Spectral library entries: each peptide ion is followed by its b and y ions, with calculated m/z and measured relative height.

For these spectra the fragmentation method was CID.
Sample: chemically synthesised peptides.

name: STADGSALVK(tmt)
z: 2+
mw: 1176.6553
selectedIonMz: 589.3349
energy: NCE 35
x: [989.583, 918.546, 803.519, 802.394, 746.497, 703.326, 659.465, 545.819, 519.205, 495.295, 475.344, 459.777, 432.173, 402.263, 376.276, 375.151]
I: [1, 5, 26, 27, 7, 23, 23, 11, 7, 9, 74, 4, 3, 2, 100, 8]
ann: ["y(8)+", "y(7)+", "y(6)+", "b(9)+", "y(5)+", "b(8)+", "y(4)+", "y(9)++", "b(6)+", "y(8)++", "y(2)+", "y(7)++", "b(5)+", "y(6)++", "y(1)+", "b(4)+"]

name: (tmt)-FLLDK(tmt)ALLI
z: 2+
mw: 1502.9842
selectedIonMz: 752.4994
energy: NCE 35
x: [1259.813, 1146.729, 1127.760, 1075.692, 1014.676, 901.592, 786.565, 718.434, 686.952, 630.410, 603.407, 573.868, 538.349, 507.842, 490.323, 429.307, 377.239]
I: [1, 2, 10, 1, 11, 14, 26, 32, 87, 100, 20, 35, 14, 4, 21, 2, 14]
ann: ["b(7)+", "b(6)+", "y(8)+", "b(5)+", "y(7)+", "y(6)+", "y(5)+", "b(4)+", "b(8)++", "b(7)++", "b(3)+", "b(6)++", "b(5)++", "y(7)++", "b(2)+", "y(4)+", "b(1)+"]

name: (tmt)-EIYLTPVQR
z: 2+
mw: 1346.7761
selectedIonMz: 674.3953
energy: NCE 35
x: [1173.672, 1045.613, 989.578, 946.545, 876.494, 849.492, 748.444, 713.430, 635.360, 600.346, 499.299, 472.297, 402.246, 359.213, 303.178]
I: [22, 25, 71, 2, 90, 100, 59, 36, 57, 35, 36, 52, 1, 73, 2]
ann: ["b(8)+", "b(7)+", "y(8)+", "b(6)+", "y(7)+", "b(5)+", "b(4)+", "y(6)+", "b(3)+", "y(5)+", "y(4)+", "b(2)+", "y(3)+", "b(1)+", "y(2)+"]

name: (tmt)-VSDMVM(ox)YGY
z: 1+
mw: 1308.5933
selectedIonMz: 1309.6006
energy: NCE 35
x: [1128.527, 1071.505, 981.369, 908.442, 761.406, 662.338, 549.201, 531.298, 416.271]
I: [78, 81, 5, 65, 100, 51, 2, 81, 5]
ann: ["b(8)+", "b(7)+", "y(8)+", "b(6)+", "b(5)+", "b(4)+", "y(4)+", "b(3)+", "b(2)+"]

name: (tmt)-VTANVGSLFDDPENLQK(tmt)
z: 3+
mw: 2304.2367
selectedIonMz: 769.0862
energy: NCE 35
x: [1574.790, 1348.695, 1334.679, 1233.668, 1187.611, 1118.641, 1072.584, 989.010, 971.572, 957.557, 938.486, 860.504, 858.488, 796.412, 771.456, 731.461, 714.435, 615.366, 594.309, 430.756, 430.286, 376.276, 366.234, 329.239]
I: [3, 44, 12, 19, 25, 15, 25, 3, 42, 75, 2, 12, 29, 8, 8, 34, 37, 22, 14, 8, 5, 100, 2, 5]
ann: ["b(13)+", "b(11)+", "y(9)+", "b(10)+", "y(8)+", "b(9)+", "y(7)+", "y(16)++", "b(8)+", "y(6)+", "y(15)++", "y(5)+", "b(7)+", "y(12)++", "b(6)+", "y(4)+", "b(5)+", "b(4)+", "y(8)++", "y(5)++", "b(2)+", "y(1)+", "y(4)++", "b(1)+"]

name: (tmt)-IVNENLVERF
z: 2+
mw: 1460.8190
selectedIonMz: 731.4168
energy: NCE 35
x: [1140.646, 1119.579, 1020.511, 1011.604, 912.535, 906.468, 799.451, 777.425, 685.408, 663.382, 648.877, 556.366, 550.298, 451.230, 442.323, 343.254, 322.187]
I: [48, 96, 48, 48, 60, 12, 44, 52, 48, 8, 100, 20, 8, 4, 28, 48, 24]
ann: ["b(8)+", "y(9)+", "y(8)+", "b(7)+", "b(6)+", "y(7)+", "b(5)+", "y(6)+", "b(4)+", "y(5)+", "b(9)++", "b(3)+", "y(4)+", "y(3)+", "b(2)+", "b(1)+", "y(2)+"]

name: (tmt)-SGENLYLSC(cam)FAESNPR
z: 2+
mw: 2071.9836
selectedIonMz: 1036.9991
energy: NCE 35
x: [1898.879, 1801.826, 1756.796, 1699.774, 1687.783, 1600.751, 1570.732, 1471.709, 1456.689, 1400.672, 1343.605, 1253.603, 1180.542, 1093.573, 1067.458, 1006.541, 980.425, 893.457, 878.902, 850.391, 820.395, 785.870, 730.393, 673.326, 617.309, 602.289, 534.232, 503.266, 473.247, 386.215, 374.224, 317.202]
I: [7, 17, 15, 3, 6, 41, 36, 14, 25, 12, 80, 17, 82, 31, 79, 78, 41, 100, 1, 2, 30, 1, 71, 17, 67, 11, 1, 38, 46, 3, 6, 9]
ann: ["b(15)+", "b(14)+", "y(15)+", "y(14)+", "b(13)+", "b(12)+", "y(13)+", "b(11)+", "y(12)+", "b(10)+", "y(11)+", "b(9)+", "y(10)+", "b(8)+", "y(9)+", "b(7)+", "y(8)+", "b(6)+", "y(15)++", "y(14)++", "y(7)+", "y(13)++", "b(5)+", "y(6)+", "b(4)+", "y(5)+", "y(9)++", "b(3)+", "y(4)+", "y(3)+", "b(2)+", "b(1)+"]

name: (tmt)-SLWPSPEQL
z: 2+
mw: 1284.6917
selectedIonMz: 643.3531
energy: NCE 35
x: [1154.604, 1026.546, 856.420, 800.450, 713.418, 670.341, 616.366, 573.288, 486.256, 430.286, 260.160]
I: [1, 11, 9, 63, 2, 74, 100, 3, 41, 11, 4]
ann: ["b(8)+", "b(7)+", "y(7)+", "b(5)+", "b(4)+", "y(6)+", "b(3)+", "y(5)+", "y(4)+", "b(2)+", "y(2)+"]

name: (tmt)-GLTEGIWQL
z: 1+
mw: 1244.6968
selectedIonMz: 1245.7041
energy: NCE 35
x: [1114.609, 986.551, 959.520, 846.436, 800.472, 687.387, 630.366, 501.323, 400.276]
I: [100, 66, 2, 1, 93, 55, 31, 10, 5]
ann: ["b(8)+", "b(7)+", "y(8)+", "y(7)+", "b(6)+", "b(5)+", "b(4)+", "b(3)+", "b(2)+"]

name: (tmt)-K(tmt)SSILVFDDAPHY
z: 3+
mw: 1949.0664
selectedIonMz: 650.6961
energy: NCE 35
x: [1086.729, 1076.505, 987.660, 963.421, 885.004, 874.576, 864.352, 816.474, 767.948, 732.429, 717.284, 674.460, 638.814, 617.402, 602.257, 595.298, 587.428, 543.868, 494.334, 487.230, 437.792, 416.193, 381.250, 337.734, 319.140, 301.632]
I: [1, 1, 2, 2, 3, 2, 4, 8, 100, 72, 2, 30, 2, 7, 11, 1, 2, 23, 15, 9, 7, 11, 5, 1, 14, 4]
ann: ["b(6)+", "y(9)+", "b(5)+", "y(8)+", "b(12)++", "b(4)+", "y(7)+", "b(11)++", "b(10)++", "b(9)++", "y(6)+", "b(2)+", "y(11)++", "b(7)++", "y(5)+", "y(10)++", "b(1)+", "b(6)++", "b(5)++", "y(4)+", "b(4)++", "y(3)+", "b(3)++", "b(2)++", "y(2)+", "y(5)++"]

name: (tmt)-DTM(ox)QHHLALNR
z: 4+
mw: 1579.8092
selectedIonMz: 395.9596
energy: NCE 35
x: [858.398, 723.426, 593.280, 590.293, 586.367, 554.774, 498.232, 494.775, 473.283, 469.573, 446.245, 431.559, 430.746, 429.702, 412.880, 402.246, 379.198, 370.185, 362.217, 345.197, 332.490, 293.687, 289.162, 175.119]
I: [2, 2, 4, 16, 7, 24, 100, 9, 38, 16, 13, 13, 18, 4, 64, 53, 2, 27, 16, 33, 4, 11, 16, 7]
ann: ["b(5)+", "y(6)+", "b(3)+", "b(8)++", "y(5)+", "b(7)++", "b(6)++", "y(8)++", "y(4)+", "b(10)+++", "b(2)+", "b(9)+++", "y(7)++", "b(5)++", "y(10)+++", "y(3)+", "y(9)+++", "b(7)+++", "y(6)++", "b(1)+", "b(6)+++", "y(5)++", "y(2)+", "y(1)+"]

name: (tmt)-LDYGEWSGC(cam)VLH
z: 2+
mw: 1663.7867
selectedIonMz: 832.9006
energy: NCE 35
x: [1509.724, 1396.641, 1322.547, 1297.572, 1207.520, 1137.541, 1080.520, 1044.457, 993.488, 987.435, 858.393, 807.409, 678.366, 672.313, 661.777, 621.345, 604.264, 585.281, 528.260, 522.732, 458.281, 429.700, 368.229, 343.254, 269.161]
I: [100, 56, 9, 26, 41, 12, 13, 5, 39, 8, 17, 82, 7, 15, 6, 17, 29, 9, 5, 3, 56, 4, 5, 6, 14]
ann: ["b(11)+", "b(10)+", "y(11)+", "b(9)+", "y(10)+", "b(8)+", "b(7)+", "y(9)+", "b(6)+", "y(8)+", "y(7)+", "b(5)+", "b(4)+", "y(6)+", "y(11)++", "b(3)+", "y(10)++", "y(5)+", "y(4)+", "y(9)++", "b(2)+", "y(7)++", "y(3)+", "b(1)+", "y(2)+"]

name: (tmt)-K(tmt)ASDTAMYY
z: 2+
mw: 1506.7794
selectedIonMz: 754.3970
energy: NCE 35
x: [1163.649, 1032.609, 961.572, 860.524, 663.860, 587.428, 582.328, 516.808, 481.290, 430.766, 345.145]
I: [10, 8, 2, 6, 100, 2, 71, 37, 10, 42, 4]
ann: ["b(7)+", "b(6)+", "b(5)+", "b(4)+", "b(8)++", "b(1)+", "b(7)++", "b(6)++", "b(5)++", "b(4)++", "y(2)+"]